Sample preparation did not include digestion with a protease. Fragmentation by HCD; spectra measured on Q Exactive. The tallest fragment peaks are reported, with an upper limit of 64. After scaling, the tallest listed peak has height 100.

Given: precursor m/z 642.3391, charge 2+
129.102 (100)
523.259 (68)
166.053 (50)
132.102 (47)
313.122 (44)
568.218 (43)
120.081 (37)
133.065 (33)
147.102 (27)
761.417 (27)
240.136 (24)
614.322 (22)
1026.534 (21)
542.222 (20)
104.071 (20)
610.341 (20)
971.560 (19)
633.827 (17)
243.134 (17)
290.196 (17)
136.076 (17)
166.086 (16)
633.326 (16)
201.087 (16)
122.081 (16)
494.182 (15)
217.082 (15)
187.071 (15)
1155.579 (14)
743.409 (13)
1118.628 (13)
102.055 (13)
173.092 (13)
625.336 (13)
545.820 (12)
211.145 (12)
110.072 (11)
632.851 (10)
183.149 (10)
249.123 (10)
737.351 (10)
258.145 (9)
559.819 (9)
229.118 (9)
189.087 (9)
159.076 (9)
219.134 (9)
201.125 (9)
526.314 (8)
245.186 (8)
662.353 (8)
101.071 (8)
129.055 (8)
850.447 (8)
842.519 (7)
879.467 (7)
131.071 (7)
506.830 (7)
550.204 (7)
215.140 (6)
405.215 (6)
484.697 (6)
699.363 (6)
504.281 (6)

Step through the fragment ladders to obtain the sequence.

Neutral mass 1282.664 Da (precursor m/z 642.3391, 2+).

y ladder from the C-terminus, baseline water + proton = 19.018:
y1 166.053: +147.035 = M(+15.99)
y2 313.122: +147.069 = F
y4 523.259: +210.137 = a gap that could be L/I + P
y? 879.467: +356.208 = an unread stretch
y? 1026.534: +147.067 = F
y? 1155.579: +129.045 = E
Delta mass, final y ion to intact peptide (MH+): 128.09 = K

b ions read from the N-terminal end; the starting point is a proton (1.007):
b2 258.145: +257.138 = a gap that could be E + K, or R + T
b3 405.215: +147.070 = F
b5 662.353: +257.138 = a gap that could be E + K, or R + T
b6 761.417: +99.064 = V
b8 971.560: +210.143 = a gap that could be L/I + P
b9 1118.628: +147.068 = F
Remainder from the last b ion to MH+ minus water: 147.03 = M(+15.99)

What the steps support is KEF{257.138}V{210.143}FM[Oxidation]; they leave the rest open.

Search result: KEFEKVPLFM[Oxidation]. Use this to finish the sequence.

257.138: EK, 257.138 by calculation
210.143: PL, 210.137 by calculation
Its calculated mass is 1282.663 Da, and the precursor gives 1282.664.

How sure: 99%
Fragment annotation: imm(E) 102.055, imm(F) 120.081, y1 166.053, b2-18 240.136, y2-64 249.123, b2 258.145, y2 313.122, b3 405.215, int. FEKV 504.281, y4 523.259, b9^2+ 559.819, parent-64^2+ 610.341, parent-17^2+ 633.827, b5 662.353, b6-18 743.409, b6 761.417, y7 879.467, b8 971.560, y8 1026.534, b9 1118.628, y9 1155.579